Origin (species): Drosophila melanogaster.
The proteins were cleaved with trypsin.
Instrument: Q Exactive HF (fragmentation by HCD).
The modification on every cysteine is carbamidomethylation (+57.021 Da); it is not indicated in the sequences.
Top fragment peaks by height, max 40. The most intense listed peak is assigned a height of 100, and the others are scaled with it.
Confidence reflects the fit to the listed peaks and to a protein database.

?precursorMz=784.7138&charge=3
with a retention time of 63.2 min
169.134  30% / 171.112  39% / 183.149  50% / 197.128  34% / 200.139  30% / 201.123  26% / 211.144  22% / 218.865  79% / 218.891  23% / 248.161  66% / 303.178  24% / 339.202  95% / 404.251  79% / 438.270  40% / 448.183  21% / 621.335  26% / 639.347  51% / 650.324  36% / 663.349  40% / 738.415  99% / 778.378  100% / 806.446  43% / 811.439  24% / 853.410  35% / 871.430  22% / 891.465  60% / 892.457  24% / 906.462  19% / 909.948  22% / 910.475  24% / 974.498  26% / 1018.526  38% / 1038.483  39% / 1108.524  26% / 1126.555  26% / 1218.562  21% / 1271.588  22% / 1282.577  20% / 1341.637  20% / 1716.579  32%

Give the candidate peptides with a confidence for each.
PIQVSNVFGQDEM(+15.99)IDCVGVTK
ID confidence: 99%
Also possible: none close

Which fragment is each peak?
[(778.38, "y(7)"), (738.42, "b(7)"), (339.20, "b(3)"), (404.25, "y(4)"), (248.16, "y(2)"), (891.47, "y(8)"), (639.35, "b(6)"), (183.15, "a(2)"), (663.35, "y(6)"), (438.27, "b(4)"), (201.12, "int(VT)"), (621.34, "b(6)-H2O"), (974.50, "y(9)-CH4SO"), (211.14, "b(2)"), (1218.56, "y(11)-CH4SO"), (448.18, "int(FGQD)"), (1282.58, "y(11)")]